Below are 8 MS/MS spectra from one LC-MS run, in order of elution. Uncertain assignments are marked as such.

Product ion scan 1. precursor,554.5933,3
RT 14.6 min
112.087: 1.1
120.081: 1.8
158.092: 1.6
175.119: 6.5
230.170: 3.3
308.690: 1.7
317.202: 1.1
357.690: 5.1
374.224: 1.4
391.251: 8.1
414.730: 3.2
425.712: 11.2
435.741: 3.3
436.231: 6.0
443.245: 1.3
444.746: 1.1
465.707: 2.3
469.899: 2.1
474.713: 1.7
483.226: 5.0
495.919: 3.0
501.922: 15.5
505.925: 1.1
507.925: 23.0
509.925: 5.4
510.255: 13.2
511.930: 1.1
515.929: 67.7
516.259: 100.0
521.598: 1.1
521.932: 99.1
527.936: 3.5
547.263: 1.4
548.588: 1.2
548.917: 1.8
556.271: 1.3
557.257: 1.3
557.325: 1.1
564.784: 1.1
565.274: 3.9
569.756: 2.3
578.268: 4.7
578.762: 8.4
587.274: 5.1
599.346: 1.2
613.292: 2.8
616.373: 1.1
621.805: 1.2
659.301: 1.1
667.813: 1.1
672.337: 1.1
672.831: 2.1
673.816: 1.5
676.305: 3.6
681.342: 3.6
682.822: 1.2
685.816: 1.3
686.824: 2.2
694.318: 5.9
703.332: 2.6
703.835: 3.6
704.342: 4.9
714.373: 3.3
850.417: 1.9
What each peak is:
mz,ion
175.119,y1+ +R
436.231,y4+ +GGF
565.274,y5+ +E
694.318,y6+ +E
850.417,y7+ +R
425.712,y7++
483.226,y8++ +D
317.202,b1+ +(tmt)-S
374.224,b2+ +G
158.092,y1-NH3+
547.263,y5-H2O+
676.305,y6-H2O+
474.713,y8-NH3++
443.245,b3-H3PO4+
599.346,b4-H3PO4+
714.373,b5-H3PO4+
357.690,b5-H3PO4++
435.741,b6-H3PO4++
564.784,b8-H3PO4++
621.805,b10-H3PO4++
521.932,parent-H3PO4+++
548.588,parent-H2O+++
548.917,parent-NH3+++
112.087,imm R-NH3
120.081,imm F
230.170,tag ion
Top hit: (tmt)-SGS(ph)RDREEGGFR
Estimated probability: 0.98
Elemental formula: C61[13C]4H106N22[15N]O26P; Theoretical neutral mass: 1660.7522 Da; Intensity explained: 36%; Cleavages seen: 8 of 11; Taxon: Mus musculus

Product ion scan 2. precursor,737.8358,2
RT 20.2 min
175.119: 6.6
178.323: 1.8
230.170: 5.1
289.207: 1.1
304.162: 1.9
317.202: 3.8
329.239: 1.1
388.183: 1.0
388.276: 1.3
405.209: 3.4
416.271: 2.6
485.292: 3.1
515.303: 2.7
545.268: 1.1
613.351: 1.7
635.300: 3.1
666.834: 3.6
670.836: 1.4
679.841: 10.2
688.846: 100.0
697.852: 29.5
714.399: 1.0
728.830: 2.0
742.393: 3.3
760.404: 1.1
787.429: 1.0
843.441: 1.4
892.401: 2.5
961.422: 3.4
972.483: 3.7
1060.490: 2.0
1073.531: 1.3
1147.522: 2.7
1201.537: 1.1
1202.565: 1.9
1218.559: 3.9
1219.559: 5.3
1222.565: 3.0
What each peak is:
mz,ion
175.119,y1+ +R
304.162,y2+ +E
405.209,y3+ +T
635.300,y5+ +TE
892.401,y7+ +QE
317.202,b1+ +(tmt)-S
416.271,b2+ +V
388.183,y3-NH3+
961.422,y8-H3PO4+
1060.490,y9-H3PO4+
485.292,b3-H3PO4+
613.351,b4-H3PO4+
742.393,b5-H3PO4+
843.441,b6-H3PO4+
972.483,b7-H3PO4+
1073.531,b8-H3PO4+
1202.565,b9-H3PO4+
289.207,a1+
388.276,a2+
688.846,parent-H3PO4++
728.830,parent-H2O++
230.170,tag ion
Top hit: (tmt)-SVS(ph)QETETER
Estimated probability: 0.99
Elemental formula: C53[13C]4H97N15[15N]O27P; Theoretical neutral mass: 1473.6551 Da; Intensity explained: 69%; Cleavages seen: 7 of 9; Taxon: Mus musculus

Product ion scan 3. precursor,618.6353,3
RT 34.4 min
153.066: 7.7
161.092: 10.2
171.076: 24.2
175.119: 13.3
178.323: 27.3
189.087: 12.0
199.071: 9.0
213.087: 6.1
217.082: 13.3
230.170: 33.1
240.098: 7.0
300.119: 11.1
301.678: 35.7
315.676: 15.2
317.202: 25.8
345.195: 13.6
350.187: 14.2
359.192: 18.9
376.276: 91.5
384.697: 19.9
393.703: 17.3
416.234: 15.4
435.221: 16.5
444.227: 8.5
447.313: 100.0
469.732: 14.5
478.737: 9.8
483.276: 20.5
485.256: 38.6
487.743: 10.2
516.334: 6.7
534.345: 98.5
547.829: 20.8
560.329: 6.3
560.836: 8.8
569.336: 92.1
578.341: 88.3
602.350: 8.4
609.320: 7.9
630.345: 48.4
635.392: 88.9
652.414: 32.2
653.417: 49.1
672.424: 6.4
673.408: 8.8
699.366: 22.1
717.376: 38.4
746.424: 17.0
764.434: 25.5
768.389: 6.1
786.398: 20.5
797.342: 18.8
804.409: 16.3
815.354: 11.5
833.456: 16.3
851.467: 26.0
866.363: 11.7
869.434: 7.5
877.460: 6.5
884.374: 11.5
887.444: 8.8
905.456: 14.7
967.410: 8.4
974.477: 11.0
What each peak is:
mz,ion
376.276,y1+ +K(tmt)
447.313,y2+ +A
534.345,y3+ +S
635.392,y4+ +T
764.434,y5+ +E
851.467,y6+ +S
317.202,b1+ +(tmt)-S
815.354,b5+
516.334,y3-H2O+
746.424,y5-H2O+
833.456,y6-H2O+
483.276,b3-H3PO4+
630.345,b4-H3PO4+
717.376,b5-H3PO4+
797.342,b5-H2O+
804.409,b6-H3PO4+
884.374,b6-H2O+
905.456,b7-H3PO4+
161.092,int(ST-CO)
171.076,int(ST-H2O)
189.087,int(ST)
199.071,int(SE-H2O)
217.082,int(SE)
230.170,tag ion
Top hit: (tmt)-SPS(ph)FSSTSETSAK(tmt)
Estimated probability: 0.90
Alternatives: (tmt)-S(ph)PSFSSTSETSAK(tmt) [0.05]
Too few site-determining ions to place the modification firmly.
Elemental formula: C70[13C]8H127N16[15N]2O31P; Theoretical neutral mass: 1852.8861 Da; Intensity explained: 51%; Cleavages seen: 8 of 12; Taxon: Mus musculus

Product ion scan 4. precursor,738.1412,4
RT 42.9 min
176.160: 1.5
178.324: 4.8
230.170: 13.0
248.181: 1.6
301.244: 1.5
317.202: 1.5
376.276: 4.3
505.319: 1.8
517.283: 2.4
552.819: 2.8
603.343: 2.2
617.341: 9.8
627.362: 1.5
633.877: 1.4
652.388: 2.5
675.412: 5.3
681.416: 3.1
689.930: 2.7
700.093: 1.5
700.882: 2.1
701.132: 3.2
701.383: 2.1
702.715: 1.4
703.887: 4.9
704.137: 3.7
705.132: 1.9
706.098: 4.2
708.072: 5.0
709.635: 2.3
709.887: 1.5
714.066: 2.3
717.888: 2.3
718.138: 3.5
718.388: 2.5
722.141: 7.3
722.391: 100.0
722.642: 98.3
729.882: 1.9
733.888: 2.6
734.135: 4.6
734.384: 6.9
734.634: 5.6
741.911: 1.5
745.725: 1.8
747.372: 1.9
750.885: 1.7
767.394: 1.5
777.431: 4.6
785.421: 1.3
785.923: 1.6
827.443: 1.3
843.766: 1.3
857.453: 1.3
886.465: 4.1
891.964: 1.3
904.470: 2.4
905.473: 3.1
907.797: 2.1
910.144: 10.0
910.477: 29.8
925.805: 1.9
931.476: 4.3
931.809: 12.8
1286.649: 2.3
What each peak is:
mz,ion
376.276,y1+ +K(tmt)
505.319,y2+ +E
652.388,y3+ +F
627.362,y6++ +K(tmt)ED
700.882,y7++ +M(ox)
317.202,b1+ +(tmt)-S
517.283,b3+ +AE
747.372,b5+ +TE
552.819,b6++ +K(tmt)
617.341,b7++ +E
722.141,parent-CH4SO++++
733.888,parent-NH3++++
230.170,tag ion
701.383,y7++ M+1
734.135,parent-NH3++++ M+1
734.384,parent-NH3++++ M+2
734.634,parent-NH3++++ M+3
Top hit: (tmt)-SAETEK(tmt)EMANM(ox)K(tmt)EDFEK(tmt)
Estimated probability: 0.60
Alternatives: (tmt)-SAETEK(tmt)EM(ox)ANMK(tmt)EDFEK(tmt) [0.30]
Too few site-determining ions to place the modification firmly.
Taxon: Mus musculus

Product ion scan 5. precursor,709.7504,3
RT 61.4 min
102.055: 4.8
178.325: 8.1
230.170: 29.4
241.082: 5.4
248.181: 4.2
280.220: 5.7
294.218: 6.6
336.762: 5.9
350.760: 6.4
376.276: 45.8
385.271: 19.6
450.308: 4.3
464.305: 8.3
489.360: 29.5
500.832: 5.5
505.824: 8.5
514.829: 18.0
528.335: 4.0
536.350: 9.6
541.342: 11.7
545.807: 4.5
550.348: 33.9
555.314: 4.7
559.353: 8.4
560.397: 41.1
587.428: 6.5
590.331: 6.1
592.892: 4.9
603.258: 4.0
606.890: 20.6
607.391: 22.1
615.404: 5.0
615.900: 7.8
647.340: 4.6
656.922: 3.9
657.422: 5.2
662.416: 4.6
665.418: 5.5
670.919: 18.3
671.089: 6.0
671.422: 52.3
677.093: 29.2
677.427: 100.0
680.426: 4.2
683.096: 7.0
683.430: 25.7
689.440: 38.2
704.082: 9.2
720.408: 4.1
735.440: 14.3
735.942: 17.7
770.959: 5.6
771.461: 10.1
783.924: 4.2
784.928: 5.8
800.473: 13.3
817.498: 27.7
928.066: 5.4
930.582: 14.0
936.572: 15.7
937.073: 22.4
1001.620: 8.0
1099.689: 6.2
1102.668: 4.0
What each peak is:
mz,ion
376.276,y1+ +K(tmt)
489.360,y2+ +L
560.397,y3+ +A
689.440,y4+ +E
817.498,y5+ +Q
930.582,y6+ +L
1001.620,y7+ +A
1102.668,y8+ +T
587.428,b1+ +(tmt)-K(tmt)
294.218,b1++
350.760,b2++ +I
671.422,y4-H2O+
800.473,y5-NH3+
385.271,b3-H3PO4++
464.305,b5-H3PO4++
514.829,b6-H3PO4++
1099.689,b7-H3PO4+
550.348,b7-H3PO4++
590.331,b7-H2O++
606.890,b8-H3PO4++
670.919,b9-H3PO4++
735.440,b10-H3PO4++
770.959,b11-H3PO4++
677.093,parent-H3PO4+++
704.082,parent-NH3+++
102.055,imm E
230.170,tag ion
607.391,b8-H3PO4++ M+1
735.942,b10-H3PO4++ M+1
771.461,b11-H3PO4++ M+1
Top hit: (tmt)-K(tmt)IS(ph)GTTALQEALK(tmt)
Estimated probability: 0.95
Elemental formula: C83[13C]12H167N19[15N]3O29P; Theoretical neutral mass: 2126.2321 Da; Intensity explained: 63%; Cleavages seen: 10 of 12

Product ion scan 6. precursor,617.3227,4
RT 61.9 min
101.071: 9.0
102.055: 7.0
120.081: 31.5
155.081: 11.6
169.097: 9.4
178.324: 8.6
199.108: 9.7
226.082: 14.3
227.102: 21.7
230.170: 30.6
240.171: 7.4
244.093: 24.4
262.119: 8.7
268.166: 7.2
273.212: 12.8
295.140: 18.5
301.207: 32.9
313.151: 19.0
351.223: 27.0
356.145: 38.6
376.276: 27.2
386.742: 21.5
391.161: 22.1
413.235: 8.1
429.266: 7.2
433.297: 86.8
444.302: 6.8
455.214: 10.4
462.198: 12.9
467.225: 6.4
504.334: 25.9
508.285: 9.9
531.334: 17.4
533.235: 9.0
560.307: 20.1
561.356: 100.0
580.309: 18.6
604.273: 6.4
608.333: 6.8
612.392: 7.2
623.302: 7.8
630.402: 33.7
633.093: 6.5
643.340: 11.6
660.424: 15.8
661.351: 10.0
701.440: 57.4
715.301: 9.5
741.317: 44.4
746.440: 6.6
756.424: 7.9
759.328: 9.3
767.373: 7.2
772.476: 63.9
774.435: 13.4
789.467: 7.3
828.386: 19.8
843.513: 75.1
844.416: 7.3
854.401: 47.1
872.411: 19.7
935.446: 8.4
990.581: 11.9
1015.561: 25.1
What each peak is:
mz,ion
376.276,y1+ +K(tmt)
433.297,y2+ +G
504.334,y3+ +A
561.356,y4+ +G
660.424,y5+ +V
789.467,y6+ +E
1015.561,y8+ +PE
508.285,y8++
759.328,b4+
872.411,b5+ +I
413.235,b2-H3PO4+
560.307,b3-H3PO4+
661.351,b4-H3PO4+
741.317,b4-H2O+
774.435,b5-H3PO4+
854.401,b5-H2O+
844.416,a5+
268.166,int(PGI)
295.140,int(PSQ-H2O)
313.151,int(PSQ)
356.145,int(PEE)
455.214,int(PEEV)
467.225,int(PSQPG)
580.309,int(PSQPGI)
623.302,int(PGIPEE)
101.071,imm Q
102.055,imm E
120.081,imm F
230.170,tag ion
Top hit: (tmt)-NS(ph)FTIPSQPGIPEEVGAGK(tmt)
Estimated probability: 0.99
Elemental formula: C101[13C]8H175N24[15N]2O36P; Theoretical neutral mass: 2465.2609 Da; Intensity explained: 52%; Cleavages seen: 9 of 18; Taxon: Mus musculus

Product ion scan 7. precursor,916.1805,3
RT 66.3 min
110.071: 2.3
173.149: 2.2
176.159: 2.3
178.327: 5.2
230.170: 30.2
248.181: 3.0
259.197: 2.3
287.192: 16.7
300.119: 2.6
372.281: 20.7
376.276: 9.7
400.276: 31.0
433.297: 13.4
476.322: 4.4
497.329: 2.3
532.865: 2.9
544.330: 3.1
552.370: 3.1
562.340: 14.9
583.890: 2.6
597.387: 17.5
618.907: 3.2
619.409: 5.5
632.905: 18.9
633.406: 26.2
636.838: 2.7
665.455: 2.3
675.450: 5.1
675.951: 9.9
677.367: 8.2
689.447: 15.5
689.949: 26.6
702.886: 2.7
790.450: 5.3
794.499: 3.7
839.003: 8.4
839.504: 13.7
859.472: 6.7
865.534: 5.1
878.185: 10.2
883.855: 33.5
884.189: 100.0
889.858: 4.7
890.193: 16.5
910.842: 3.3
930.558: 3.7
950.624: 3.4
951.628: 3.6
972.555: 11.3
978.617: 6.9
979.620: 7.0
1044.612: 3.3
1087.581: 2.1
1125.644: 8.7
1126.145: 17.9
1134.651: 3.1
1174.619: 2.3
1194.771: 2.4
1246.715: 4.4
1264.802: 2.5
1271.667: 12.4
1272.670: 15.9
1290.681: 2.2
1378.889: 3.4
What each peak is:
mz,ion
376.276,y1+ +K(tmt)
433.297,y2+ +G
562.340,y3+ +E
677.367,y4+ +D
790.450,y5+ +I
287.192,b1+ +(tmt)-G
400.276,b2+ +I
497.329,b3+ +P
476.322,b5++ +PK(tmt)
532.865,b6++ +I
597.387,b7++ +E
1264.802,b8+ +A
632.905,b8++
689.447,b9++ +L
839.003,b12++ +PSD
544.330,y3-H2O+
859.472,y6-H3PO4+
972.555,y7-H3PO4+
1087.581,y8-H3PO4+
1174.619,y9-H3PO4+
1271.667,y10-H3PO4+
259.197,a1+
372.281,a2+
300.119,int(PSD)
552.370,int(PPK(tmt))
665.455,int(IPPK(tmt))
794.499,int(PPK(tmt)IE)
865.534,int(PPK(tmt)IEA)
230.170,tag ion
633.406,b8++ M+1
839.504,b12++ M+1
1272.670,y10-H3PO4+ M+1
Top hit: (tmt)-GIPPK(tmt)IEALPSDIS(ph)IDEGK(tmt)
Estimated probability: 0.99
Elemental formula: C112[13C]12H208N24[15N]3O39P; Theoretical neutral mass: 2745.5174 Da; Intensity explained: 52%; Cleavages seen: 14 of 18; Taxon: Mus musculus

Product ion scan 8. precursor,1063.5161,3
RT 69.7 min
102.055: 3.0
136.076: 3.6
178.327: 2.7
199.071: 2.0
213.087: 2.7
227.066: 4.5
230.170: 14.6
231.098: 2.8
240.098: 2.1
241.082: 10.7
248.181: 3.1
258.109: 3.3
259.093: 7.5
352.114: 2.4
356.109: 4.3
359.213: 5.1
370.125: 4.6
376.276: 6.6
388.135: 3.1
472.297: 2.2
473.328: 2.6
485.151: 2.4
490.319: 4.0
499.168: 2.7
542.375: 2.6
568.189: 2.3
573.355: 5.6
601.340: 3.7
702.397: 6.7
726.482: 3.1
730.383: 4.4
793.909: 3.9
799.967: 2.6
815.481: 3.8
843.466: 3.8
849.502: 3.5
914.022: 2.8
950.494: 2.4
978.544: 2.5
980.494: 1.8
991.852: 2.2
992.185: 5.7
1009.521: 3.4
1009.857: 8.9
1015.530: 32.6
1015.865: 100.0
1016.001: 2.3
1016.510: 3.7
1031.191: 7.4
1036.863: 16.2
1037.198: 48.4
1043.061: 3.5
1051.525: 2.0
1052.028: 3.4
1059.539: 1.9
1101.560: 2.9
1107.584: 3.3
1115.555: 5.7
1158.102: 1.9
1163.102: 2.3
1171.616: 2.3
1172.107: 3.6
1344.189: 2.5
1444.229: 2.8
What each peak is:
mz,ion
376.276,y1+ +K(tmt)
490.319,y2+ +N
359.213,b1+ +(tmt)-E
472.297,b2+ +L
601.340,b3+ +E
730.383,b4+ +E
843.466,b5+ +I
1059.539,b7+ +SE
793.909,b11++
573.355,y3-CH4SO+
702.397,y4-CH4SO+
815.481,y5-CH4SO+
1163.102,b20-H3PO4++
102.055,imm E
230.170,tag ion
Top hit: (tmt)-ELEEISERLEEAGGATS(ph)AQIEM(ox)NK(tmt)
Estimated probability: 0.60
Alternatives: (tmt)-ELEEISERLEEAGGAT(ph)SAQIEM(ox)NK(tmt) [0.30]
Too few site-determining ions to place the modification firmly.

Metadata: The sample under study is from Mus musculus. The study asks how the natural compound Corylin delays aging in mice, using proteome, phosphoproteome and lysine acetylome profiling of quadriceps, kidney and liver from male and female mice. Young, aged, and aged Corylin-treated mice are compared, with samples multiplexed by TMT 10-plex labeling alongside a pooled reference channel. These runs are the phosphoproteome part. Experimental condition: strain: C57BL/6J; material: quadriceps muscle; extract: TiO2 phosphopeptide enrichment (acetyl-lysine flow-through); sex: male; mixed groups: young, aged, aged + Corylin, pooled reference. Digestion of the proteins employed trypsin. What were the spectra measured on? Orbitrap Fusion Lumos.